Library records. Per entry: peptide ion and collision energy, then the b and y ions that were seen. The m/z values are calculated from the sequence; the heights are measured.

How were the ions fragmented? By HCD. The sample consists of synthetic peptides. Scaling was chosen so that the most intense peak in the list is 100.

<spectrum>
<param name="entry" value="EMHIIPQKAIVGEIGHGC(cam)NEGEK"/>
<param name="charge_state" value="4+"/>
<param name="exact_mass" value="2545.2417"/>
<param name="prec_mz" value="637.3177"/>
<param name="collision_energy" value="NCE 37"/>
<mzs>147.1128 167.0921 333.1768 398.1493 462.2195 465.6903 511.2333 524.7841 550.7431 576.2624 615.2644 624.3174 641.6511 643.7751 679.3458 693.3093 721.3702 736.2930 749.8514 785.3699 793.3145 849.4174 849.4287 930.3734 961.9731 987.3949 1100.4789 1286.5430 1385.6115</mzs>
<intensities>40 4 28 100 6 31 75 11 20 10 4 73 9 48 4 43 7 11 19 16 76 25 25 28 7 54 16 23 12</intensities>
<annotation>"y1" "y3^2" "y3" "b3" "y4" "y8^2" "b4" "b9^2" "y10^2" "y5" "y11^2" "b5" "y18^3" "y12^2" "y19^3" "y13^2" "b6" "y6" "y14^2" "y15^2" "y7" "y16^2" "b7" "y8" "y18^2" "y9" "y10" "y12" "y13"</annotation>
</spectrum>

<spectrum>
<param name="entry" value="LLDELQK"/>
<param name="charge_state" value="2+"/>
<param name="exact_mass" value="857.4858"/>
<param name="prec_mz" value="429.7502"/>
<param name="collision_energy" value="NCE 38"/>
<mzs>147.1128 227.1754 275.1714 388.2554 471.2449 517.2980 632.3250 745.4091</mzs>
<intensities>94 15 62 55 19 29 100 46</intensities>
<annotation>"y1" "b2" "y2" "y3" "b4" "y4" "y5" "y6"</annotation>
</spectrum>

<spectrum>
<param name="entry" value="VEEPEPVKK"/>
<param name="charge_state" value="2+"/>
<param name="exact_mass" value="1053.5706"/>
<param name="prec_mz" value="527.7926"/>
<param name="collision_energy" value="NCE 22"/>
<mzs>147.1128 229.1183 275.2078 349.2158 358.1609 374.2762 413.7371 471.3289 478.2584 584.2562 600.3715 697.4243 780.3774 826.4669 908.4724 955.5095</mzs>
<intensities>7 81 3 4 50 1 34 11 23 5 3 100 3 62 5 8</intensities>
<annotation>"y1" "b2" "y2" "y6^2" "b3" "y3" "y7^2" "y4" "y8^2" "b5" "y5" "y6" "b7" "y7" "b8" "y8"</annotation>
</spectrum>

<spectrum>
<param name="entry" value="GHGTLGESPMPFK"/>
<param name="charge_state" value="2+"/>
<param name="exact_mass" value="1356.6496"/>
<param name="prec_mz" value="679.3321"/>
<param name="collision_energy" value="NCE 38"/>
<mzs>147.1128 195.0876 252.1091 294.1812 353.1568 391.2340 466.2408 523.2623 619.3272 739.3369 892.4233 1005.5074 1163.5765</mzs>
<intensities>46 96 18 43 6 100 5 4 18 5 14 4 5</intensities>
<annotation>"y1" "b2" "b3" "y2" "b4" "y3" "b5" "b6" "y5" "b8" "y8" "y9" "y11"</annotation>
</spectrum>

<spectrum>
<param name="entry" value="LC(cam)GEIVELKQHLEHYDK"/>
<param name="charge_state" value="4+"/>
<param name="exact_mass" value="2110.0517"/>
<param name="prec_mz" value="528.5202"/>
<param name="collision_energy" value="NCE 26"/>
<mzs>147.1128 262.1397 274.1220 281.6346 331.1435 402.6980 425.2031 436.5641 437.5666 460.1860 471.2274 480.5808 513.6036 517.2729 535.2567 551.2983 562.2620 562.9592 573.2701 594.3124 599.3042 613.3196 654.3425 655.6560 655.8462 666.6631 672.3385 691.3046 720.3675 769.9017 775.4058 801.3811 804.3887 826.4437 890.9650 919.4758 941.4476 1069.5061</mzs>
<intensities>6 2 23 1 1 3 3 1 8 10 2 1 5 2 2 11 6 1 7 2 9 100 4 6 16 98 2 7 29 37 1 2 3 20 6 5 3 2</intensities>
<annotation>"y1" "y2" "b2" "y4^2" "b3" "y6^2" "y3" "b11^3" "y10^3" "b4" "y7^2" "y11^3" "y12^3" "b13^3" "y8^2" "y13^3" "y4" "b14^3" "b5" "y14^3" "y9^2" "y15^3" "b11^2" "b16^3" "y10^2" "y16^3" "b6" "y5" "y11^2" "y12^2" "b13^2" "b7" "y6" "y13^2" "y14^2" "y15^2" "y7" "y8"</annotation>
</spectrum>

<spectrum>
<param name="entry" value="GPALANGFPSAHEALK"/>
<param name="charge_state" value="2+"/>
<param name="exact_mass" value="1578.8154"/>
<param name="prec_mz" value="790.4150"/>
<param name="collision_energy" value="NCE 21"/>
<mzs>147.1128 155.0815 226.1186 260.1969 331.2340 339.2027 410.2398 460.2766 524.2827 581.3042 585.7988 597.3355 621.3173 660.8202 668.3726 677.8593 713.3779 717.3622 728.3726 755.4046 761.9042 852.4574 983.4945 999.5258 1056.5472 1120.5535 1170.5902 1241.6273 1249.5961 1320.6332 1354.7114 1425.7485 1433.7172</mzs>
<intensities>8 4 17 5 7 23 33 6 10 5 3 6 11 6 4 20 3 10 25 2 4 100 2 15 42 2 33 25 5 3 2 2 5</intensities>
<annotation>"y1" "b2" "b3" "y2" "y3" "b4" "b5" "y4" "b6" "b7" "y11^2" "y5" "y12^2" "b14^2" "y6" "y13^2" "y14^2" "b15^2" "b8" "y7" "y15^2" "y8" "b11" "y9" "y10" "b12" "y11" "y12" "b13" "b14" "y13" "y14" "b15"</annotation>
</spectrum>

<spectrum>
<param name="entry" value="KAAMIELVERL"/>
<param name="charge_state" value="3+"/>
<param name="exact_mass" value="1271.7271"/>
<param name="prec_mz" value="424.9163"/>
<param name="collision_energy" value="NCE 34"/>
<mzs>132.1019 200.1394 258.6606 271.1765 288.2030 315.2027 322.6754 402.2169 417.2456 515.3010 516.3140 629.3981 644.3436 757.4277 758.4407 871.5247</mzs>
<intensities>8 2 6 15 15 2 1 37 59 31 100 47 26 6 16 1</intensities>
<annotation>"y1" "b2" "y4^2" "b3" "y2" "y5^2" "b6^2" "b4" "y3" "b5" "y4" "y5" "b6" "b7" "y6" "y7"</annotation>
</spectrum>